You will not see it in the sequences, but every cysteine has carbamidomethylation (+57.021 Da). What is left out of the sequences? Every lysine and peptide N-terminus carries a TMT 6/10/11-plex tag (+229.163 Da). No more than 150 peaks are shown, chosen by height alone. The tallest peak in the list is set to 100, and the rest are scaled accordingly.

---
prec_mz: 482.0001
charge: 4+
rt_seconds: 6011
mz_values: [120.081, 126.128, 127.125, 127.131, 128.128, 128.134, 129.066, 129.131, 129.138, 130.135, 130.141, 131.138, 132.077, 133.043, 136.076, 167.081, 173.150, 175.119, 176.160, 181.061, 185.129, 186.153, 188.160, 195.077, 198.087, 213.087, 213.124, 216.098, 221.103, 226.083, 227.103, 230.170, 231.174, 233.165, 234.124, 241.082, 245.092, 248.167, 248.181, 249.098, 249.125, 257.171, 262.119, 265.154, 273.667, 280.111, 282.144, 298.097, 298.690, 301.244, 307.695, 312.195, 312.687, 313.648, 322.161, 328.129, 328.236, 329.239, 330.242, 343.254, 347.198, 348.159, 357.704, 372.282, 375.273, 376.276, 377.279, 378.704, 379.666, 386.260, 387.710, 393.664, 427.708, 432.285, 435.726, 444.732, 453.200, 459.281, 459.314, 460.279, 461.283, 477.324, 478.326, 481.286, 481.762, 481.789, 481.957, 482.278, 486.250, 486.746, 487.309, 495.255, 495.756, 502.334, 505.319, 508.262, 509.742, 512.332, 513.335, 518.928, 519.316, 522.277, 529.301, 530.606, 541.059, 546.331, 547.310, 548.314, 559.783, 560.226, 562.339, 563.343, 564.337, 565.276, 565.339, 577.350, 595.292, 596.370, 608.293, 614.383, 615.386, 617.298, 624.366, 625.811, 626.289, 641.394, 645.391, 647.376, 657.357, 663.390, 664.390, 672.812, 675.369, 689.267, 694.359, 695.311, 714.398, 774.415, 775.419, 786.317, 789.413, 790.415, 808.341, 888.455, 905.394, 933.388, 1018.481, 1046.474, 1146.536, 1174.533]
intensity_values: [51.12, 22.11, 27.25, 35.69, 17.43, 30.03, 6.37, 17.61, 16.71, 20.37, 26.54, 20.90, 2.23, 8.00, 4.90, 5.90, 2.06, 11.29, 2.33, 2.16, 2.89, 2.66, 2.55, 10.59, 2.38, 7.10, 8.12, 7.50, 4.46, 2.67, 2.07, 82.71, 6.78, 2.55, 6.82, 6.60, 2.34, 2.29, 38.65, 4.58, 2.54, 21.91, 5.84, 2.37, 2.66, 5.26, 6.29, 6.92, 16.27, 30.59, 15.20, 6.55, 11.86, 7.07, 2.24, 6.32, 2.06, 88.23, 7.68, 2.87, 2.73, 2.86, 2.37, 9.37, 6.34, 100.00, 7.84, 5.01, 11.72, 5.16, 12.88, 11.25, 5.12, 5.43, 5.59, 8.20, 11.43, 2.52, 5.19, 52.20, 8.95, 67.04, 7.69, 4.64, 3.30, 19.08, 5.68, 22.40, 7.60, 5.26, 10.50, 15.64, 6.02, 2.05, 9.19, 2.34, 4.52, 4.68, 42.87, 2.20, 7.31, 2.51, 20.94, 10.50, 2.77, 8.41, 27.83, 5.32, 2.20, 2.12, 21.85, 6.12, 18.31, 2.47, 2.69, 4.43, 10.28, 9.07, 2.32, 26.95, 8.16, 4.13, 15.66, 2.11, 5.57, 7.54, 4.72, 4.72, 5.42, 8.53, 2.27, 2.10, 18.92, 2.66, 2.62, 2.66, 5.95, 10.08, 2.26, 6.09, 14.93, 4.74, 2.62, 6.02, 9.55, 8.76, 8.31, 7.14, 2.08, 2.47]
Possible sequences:
1. VMSQNFTNCHTK, probability 99%
Modifications: only the fixed ones | Chemical formula: C76[13C]8H135N21[15N]2O24S2 | Calculated monoisotopic mass: 1923.9701 Da | Precursor error: +0.6 ppm | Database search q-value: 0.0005 | Organism: Homo sapiens | Residues whose order the peaks leave open: none
Assignments: 376.28 y1 | 477.32 y2 | 614.38 y3 | 307.70 y3^2 | 774.42 y4 | 387.71 y4^2 | 888.46 y5 | 444.73 y5^2 | 495.26 y6^2 | 625.81 y8^2 | 329.24 b1 | 460.28 b2 | 547.31 b3 | 675.37 b4 | 789.41 b5 | 459.31 y2-H2O | 596.37 y3-H2O | 298.69 y3-H2O^2 | 378.70 y4-H2O^2 | 435.73 y5-H2O^2 | 486.25 y6-H2O^2 | 486.75 y6-NH3^2 | 559.78 y7-H2O^2 | 617.30 y8-NH3^2 | 529.30 b3-H2O | 657.36 b4-H2O | 301.24 a1 | 432.29 a2 | 519.32 a3 | 647.38 a4 | 198.09 internal SQ-H2O | 216.10 internal SQ | 234.12 internal NF-CO | 249.13 internal FT | 262.12 internal NF | 298.10 internal CH | 120.08 imm(F) | 133.04 imm(C(cam)) | 230.17 cleaved tag | 126.13 reporter ion | 127.13 reporter ion | 127.13 reporter ion | 128.13 reporter ion | 128.13 reporter ion | 129.13 reporter ion | 129.14 reporter ion | 130.14 reporter ion | 130.14 reporter ion | 131.14 reporter ion | 231.17 cleaved tag M+1 | 330.24 b1 M+1 | 377.28 y1 M+1 | 461.28 b2 M+1 | 478.33 y2 M+1 | 495.76 y6^2 M+1 | 548.31 b3 M+1 | 615.39 y3 M+1 | 775.42 y4 M+1 | 790.42 b5 M+1

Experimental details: The sample analysed here came from Homo sapiens. Sample details: material: lung tissue; clinical group: never-smoker lung adenocarcinoma without EGFR or ALK alteration; extract: tryptic peptides, high-pH reversed-phase fraction, global proteome; fraction: 10. Digestion of the proteins employed trypsin. Run on Q Exactive, fragmented with HCD.